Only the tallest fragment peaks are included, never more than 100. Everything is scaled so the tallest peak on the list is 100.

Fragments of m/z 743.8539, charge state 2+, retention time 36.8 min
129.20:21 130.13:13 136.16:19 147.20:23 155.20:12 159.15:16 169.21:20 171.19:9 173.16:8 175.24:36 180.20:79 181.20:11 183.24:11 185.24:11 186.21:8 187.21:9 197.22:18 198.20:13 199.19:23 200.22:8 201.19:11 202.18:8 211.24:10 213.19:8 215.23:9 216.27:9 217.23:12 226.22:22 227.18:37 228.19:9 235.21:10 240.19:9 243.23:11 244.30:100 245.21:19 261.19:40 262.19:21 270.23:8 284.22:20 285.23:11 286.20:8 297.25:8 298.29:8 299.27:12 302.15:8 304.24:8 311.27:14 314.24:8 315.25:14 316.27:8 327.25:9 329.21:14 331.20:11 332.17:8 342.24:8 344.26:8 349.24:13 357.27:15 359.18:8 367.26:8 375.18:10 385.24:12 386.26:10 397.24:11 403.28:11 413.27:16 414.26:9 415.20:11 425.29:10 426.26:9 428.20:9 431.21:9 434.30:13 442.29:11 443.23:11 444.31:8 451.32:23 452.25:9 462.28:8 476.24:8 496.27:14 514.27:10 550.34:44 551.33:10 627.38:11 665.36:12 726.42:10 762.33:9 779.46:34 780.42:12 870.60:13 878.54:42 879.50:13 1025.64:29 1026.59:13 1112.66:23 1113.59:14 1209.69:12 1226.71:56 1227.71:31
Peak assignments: 175.24: y1 +R | 304.24: y2 +E | 451.32: y3 +F | 550.34: y4 +V | 665.36: y5 +D | 779.46: y6 +N | 878.54: y7 +V | 1025.64: y8 +F | 1112.66: y9 +S | 1226.71: y10 +N | 261.19: b2 +IM[Oxidation] | 375.18: b3 +N | 462.28: b4 +S | 1209.69: y10-NH3 | 243.23: b2-H2O | 357.27: b3-H2O | 434.30: a4 or y3-NH3 | 452.25: y3 M+1 | 551.33: y4 M+1 | 780.42: y6 M+1 | 879.50: y7 M+1 | 1026.59: y8 M+1 | 1113.59: y9 M+1 | 1227.71: y10 M+1
Peptide candidates:
1. IM[Oxidation]NSFVNDVFER | secure
Chemical formula: C65H99N17O21S | Calculated monoisotopic mass: 1485.6922 Da | Precursor error: +0.7 ppm | Explained intensity: 33% | Measured neutral mass: 1485.693 Da

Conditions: Sample organism: Apis mellifera. Protease for the digest: trypsin. The instrument in this experiment was Orbitrap Exploris 240; ions were fragmented by HCD. Expect fragment mass errors of up to 0.5 m/z.